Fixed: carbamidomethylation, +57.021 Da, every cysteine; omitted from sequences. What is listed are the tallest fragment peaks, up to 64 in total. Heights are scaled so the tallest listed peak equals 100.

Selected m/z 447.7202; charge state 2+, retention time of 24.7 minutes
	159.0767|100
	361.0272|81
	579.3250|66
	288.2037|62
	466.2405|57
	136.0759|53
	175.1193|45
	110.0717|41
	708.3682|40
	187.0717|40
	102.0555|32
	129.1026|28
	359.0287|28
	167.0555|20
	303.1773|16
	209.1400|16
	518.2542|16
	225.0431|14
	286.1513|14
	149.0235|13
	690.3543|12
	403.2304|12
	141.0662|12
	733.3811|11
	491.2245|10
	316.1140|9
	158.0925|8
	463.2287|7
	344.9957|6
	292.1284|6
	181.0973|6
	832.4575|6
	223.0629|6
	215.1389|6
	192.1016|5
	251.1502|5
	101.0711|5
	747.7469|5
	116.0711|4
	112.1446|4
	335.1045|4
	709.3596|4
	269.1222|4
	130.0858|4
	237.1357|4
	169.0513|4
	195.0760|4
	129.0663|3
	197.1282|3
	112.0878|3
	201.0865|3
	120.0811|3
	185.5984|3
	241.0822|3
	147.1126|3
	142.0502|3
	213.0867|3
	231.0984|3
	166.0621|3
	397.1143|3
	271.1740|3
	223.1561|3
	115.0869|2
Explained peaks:
y1	175.1193
y2	303.1773
y3	466.2405
y4	579.3250
y5	708.3682
b2	187.0717
b3	316.1140
y1-NH3	158.0925
y2-NH3	286.1513
y5-H2O	690.3543
a2	159.0767
int. AE	201.0865
int. YQ	292.1284
imm(Q)	101.0711
imm(E)	102.0555
imm(R-NH3)	112.0878
imm(Y)	136.0759
Peptide call: DAELYQR
Estimated confidence: 99%
Alternative assignments: none close
Modifications: none | Elemental formula: C38H59N11O14 | Theoretical neutral mass: 893.4243 Da | Precursor error: +1.7 ppm | Share of listed intensity explained: 51% | Bonds covered: 5 of 6 | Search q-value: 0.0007 | Measured neutral mass: 893.426 Da
Likely also present: EEIHVSKDDIR, 3+, precursor 447.57. Ions: y2 288.2037, y3 403.2304, y4 518.2542, y6 733.3811, y7 832.4575

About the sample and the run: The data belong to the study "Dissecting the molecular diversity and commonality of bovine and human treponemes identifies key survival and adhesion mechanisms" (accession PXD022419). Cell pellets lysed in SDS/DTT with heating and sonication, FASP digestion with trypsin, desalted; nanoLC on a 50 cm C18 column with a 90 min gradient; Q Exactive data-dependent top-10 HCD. Experimental condition: organism: Treponema pedis; material: cell pellet. Digestion protease: trypsin. The peptides were measured on Q Exactive.